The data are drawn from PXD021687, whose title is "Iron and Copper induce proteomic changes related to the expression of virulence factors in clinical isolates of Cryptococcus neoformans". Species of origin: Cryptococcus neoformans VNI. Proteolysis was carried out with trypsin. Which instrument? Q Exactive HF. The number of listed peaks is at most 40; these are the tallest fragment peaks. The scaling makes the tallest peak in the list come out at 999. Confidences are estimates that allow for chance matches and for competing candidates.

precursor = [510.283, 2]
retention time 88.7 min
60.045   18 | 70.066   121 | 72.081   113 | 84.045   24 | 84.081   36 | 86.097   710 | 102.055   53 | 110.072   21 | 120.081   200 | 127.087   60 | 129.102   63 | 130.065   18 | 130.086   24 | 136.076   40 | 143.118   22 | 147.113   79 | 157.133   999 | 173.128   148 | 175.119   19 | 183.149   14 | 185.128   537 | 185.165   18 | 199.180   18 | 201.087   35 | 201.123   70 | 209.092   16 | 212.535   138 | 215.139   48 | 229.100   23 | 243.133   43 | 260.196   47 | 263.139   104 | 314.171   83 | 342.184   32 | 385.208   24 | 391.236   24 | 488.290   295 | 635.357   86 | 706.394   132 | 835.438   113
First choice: ALEAFPMLK - 0.99
Modified residues: none; Bonds covered: 7 of 8; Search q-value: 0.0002; Source protein: Glycerol-3-phosphate dehydrogenase (CNAG_02814, J9VMS4); Position in protein: 230-238; Species: Cryptococcus neoformans; Residues whose order the peaks leave open: A1-L2
Explained peaks: 157.133 is a2; 86.097 is L/I immonium; 185.128 is b2; 488.290 is y4; 120.081 is F immonium; 706.394 is y6; 70.066 is P immonium; 835.438 is y7; 635.357 is y5; 314.171 is b3; 147.113 is y1; 129.102 is y1-H2O; 102.055 is E immonium; 215.139 is int(LE-CO); 260.196 is y2; 243.133 is int(LE); 84.081 is K-NH3 immonium; 201.087 is int(EA); 342.184 is int(PML); 391.236 is y3; 130.086 is y1-NH3; 84.045 is E-H2O immonium; 385.208 is b4; 229.100 is int(PM)